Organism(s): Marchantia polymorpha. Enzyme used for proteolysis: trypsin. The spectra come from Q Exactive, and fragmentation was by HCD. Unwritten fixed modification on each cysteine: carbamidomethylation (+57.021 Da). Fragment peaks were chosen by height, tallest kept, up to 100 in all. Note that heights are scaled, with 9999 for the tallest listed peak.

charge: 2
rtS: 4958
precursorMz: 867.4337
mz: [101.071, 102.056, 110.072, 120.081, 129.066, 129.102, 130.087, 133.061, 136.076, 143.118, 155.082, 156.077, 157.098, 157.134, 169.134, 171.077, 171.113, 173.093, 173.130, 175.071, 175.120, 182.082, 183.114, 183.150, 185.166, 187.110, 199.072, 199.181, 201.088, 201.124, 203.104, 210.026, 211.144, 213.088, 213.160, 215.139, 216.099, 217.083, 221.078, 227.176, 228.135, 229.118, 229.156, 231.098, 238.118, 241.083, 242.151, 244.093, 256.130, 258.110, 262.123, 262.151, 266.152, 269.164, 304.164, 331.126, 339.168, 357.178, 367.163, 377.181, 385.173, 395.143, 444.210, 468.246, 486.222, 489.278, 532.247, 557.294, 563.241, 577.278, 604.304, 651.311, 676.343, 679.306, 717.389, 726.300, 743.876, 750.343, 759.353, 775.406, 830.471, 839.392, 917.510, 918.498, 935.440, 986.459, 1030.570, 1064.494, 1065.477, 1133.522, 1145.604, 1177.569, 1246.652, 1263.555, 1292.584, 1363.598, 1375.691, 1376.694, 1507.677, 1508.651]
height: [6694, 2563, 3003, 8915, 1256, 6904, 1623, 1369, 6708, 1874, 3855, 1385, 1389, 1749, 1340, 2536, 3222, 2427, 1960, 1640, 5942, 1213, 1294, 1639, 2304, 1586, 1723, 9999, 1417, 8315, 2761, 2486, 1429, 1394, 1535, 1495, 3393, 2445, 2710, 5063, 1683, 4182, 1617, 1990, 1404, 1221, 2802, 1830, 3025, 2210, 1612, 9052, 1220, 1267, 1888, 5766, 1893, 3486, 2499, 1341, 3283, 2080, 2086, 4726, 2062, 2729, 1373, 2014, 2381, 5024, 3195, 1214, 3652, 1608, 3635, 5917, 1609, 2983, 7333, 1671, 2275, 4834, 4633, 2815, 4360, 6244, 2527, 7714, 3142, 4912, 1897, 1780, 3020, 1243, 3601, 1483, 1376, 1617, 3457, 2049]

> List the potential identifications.
LISQDIECVVCLER (99%)

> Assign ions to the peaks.
101.07 (imm(Q)); 102.06 (imm(E)); 175.12 (y1); 199.18 (a2); 227.18 (b2); 304.16 (y2); 557.29 (b5); 577.28 (y4); 676.34 (y5); 775.41 (y6); 935.44 (y7); 1064.49 (y8); 1177.57 (y9); 1292.58 (y10); 1507.68 (y12)

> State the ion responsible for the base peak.
m/z 199.181 represents a2, namely the first 2 residues (LI), charge 1+, minus CO.

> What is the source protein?
Uncharacterized protein (AXG93_3102s1490, A0A176WA79), residues 193 to 206.

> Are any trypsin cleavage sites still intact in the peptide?
None present.